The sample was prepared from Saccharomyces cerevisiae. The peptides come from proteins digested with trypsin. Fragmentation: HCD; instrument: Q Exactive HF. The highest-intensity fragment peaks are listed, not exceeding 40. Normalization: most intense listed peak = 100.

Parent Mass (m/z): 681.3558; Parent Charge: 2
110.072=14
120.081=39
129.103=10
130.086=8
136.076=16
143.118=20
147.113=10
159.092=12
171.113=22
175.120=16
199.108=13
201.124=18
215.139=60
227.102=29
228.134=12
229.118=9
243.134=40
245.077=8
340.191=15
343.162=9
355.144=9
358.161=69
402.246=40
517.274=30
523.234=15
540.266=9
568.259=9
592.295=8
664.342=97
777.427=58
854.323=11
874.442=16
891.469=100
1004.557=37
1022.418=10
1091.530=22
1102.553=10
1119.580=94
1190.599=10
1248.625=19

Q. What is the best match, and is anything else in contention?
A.
1. LEDLNLFDNLR (firm, 99%)

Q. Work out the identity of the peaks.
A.
| m/z | ion |
|---|---|
| 120.081 | immonium F |
| 175.120 | y1 |
| 201.124 | internal DL-CO |
| 215.139 | a2 |
| 228.134 | internal LN |
| 229.118 | internal DL |
| 243.134 | b2 |
| 245.077 | internal ED |
| 343.162 | internal DLN |
| 358.161 | b3 |
| 402.246 | y3 |
| 517.274 | y4 |
| 568.259 | b5-NH3 |
| 664.342 | y5 |
| 777.427 | y6 |
| 874.442 | y7-NH3 |
| 891.469 | y7 |
| 1004.557 | y8 |
| 1102.553 | y9-NH3 |
| 1119.580 | y9 |
| 1248.625 | y10 |

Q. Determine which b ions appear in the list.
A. b2 and b3.